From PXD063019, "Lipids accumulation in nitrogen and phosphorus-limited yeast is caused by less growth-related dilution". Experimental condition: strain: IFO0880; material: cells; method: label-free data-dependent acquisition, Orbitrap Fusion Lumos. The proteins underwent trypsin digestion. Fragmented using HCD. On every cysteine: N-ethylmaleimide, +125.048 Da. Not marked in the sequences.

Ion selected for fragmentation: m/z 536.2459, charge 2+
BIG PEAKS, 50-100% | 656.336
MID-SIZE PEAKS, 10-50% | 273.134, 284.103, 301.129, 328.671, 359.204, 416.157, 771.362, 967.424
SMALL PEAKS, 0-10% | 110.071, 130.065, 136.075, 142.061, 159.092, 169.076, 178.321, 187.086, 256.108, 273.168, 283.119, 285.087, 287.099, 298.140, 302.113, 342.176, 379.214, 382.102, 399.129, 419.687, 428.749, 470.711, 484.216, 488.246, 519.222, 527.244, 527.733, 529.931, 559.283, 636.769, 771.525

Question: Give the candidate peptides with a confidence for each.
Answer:
* NWDPAEPSR (high, 99%)

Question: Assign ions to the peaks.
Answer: 656.336 y6 | 771.362 y7 | 273.134 a2 | 301.129 b2 | 416.157 b3 | 284.103 b2-NH3 | 359.204 y3 | 328.671 y6^2 | 559.283 y5 | 399.129 b3-NH3 | 159.092 W immonium | 283.119 b2-H2O | 488.246 y4 | 527.733 precursor-NH3^2 | 302.113 internal WD | 298.140 internal PAE | 470.711 y8-NH3^2 | 527.244 precursor-H2O^2 | 342.176 y3-NH3

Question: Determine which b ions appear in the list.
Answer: b2 and b3.